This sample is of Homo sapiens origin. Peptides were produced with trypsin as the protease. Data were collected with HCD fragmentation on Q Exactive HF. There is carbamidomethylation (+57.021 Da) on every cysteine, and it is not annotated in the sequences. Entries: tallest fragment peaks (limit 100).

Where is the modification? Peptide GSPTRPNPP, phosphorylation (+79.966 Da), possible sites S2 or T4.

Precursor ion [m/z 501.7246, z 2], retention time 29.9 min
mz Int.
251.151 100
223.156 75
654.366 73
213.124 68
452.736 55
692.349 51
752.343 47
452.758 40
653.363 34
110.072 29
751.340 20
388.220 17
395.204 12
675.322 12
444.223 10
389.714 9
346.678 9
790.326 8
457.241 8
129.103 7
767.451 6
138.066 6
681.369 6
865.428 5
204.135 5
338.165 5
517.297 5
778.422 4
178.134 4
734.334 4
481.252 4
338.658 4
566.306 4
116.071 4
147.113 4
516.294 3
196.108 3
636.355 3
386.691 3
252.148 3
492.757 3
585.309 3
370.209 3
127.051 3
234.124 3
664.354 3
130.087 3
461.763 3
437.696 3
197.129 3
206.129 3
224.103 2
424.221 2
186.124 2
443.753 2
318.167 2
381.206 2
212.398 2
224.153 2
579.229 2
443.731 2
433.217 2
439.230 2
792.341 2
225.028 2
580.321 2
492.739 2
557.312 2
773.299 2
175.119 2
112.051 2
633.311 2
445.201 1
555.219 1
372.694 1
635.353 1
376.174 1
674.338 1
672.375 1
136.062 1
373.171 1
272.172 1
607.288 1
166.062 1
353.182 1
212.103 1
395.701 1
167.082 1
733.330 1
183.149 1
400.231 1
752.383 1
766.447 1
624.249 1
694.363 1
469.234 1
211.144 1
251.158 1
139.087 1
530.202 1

The signal assigned to y7++ at 389.714, y6+ at 681.369 and y7+ at 778.422 is compatible with S2 and not with T4. The site is S2, that is, GS[Phospho]PTRPNPP.

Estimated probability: 99%
Matched peaks: 116.071 is y1+; 213.124 is y2+; 424.221 is y4+; 580.321 is y5+; 681.369 is y6+; 778.422 is y7+; 389.714 is y7++; 225.028 is b2+; 579.229 is b5+; 790.326 is b7+; 127.051 is b2-H3PO4+; 224.103 is b3-H3PO4+; 481.252 is b5-H3PO4+; 692.349 is b7-H3PO4+; 773.299 is b7-NH3+; 346.678 is b7-H3PO4++; 395.204 is b8-H3PO4++; 452.736 is precursor-H3PO4++; 566.306 is PTRPN internal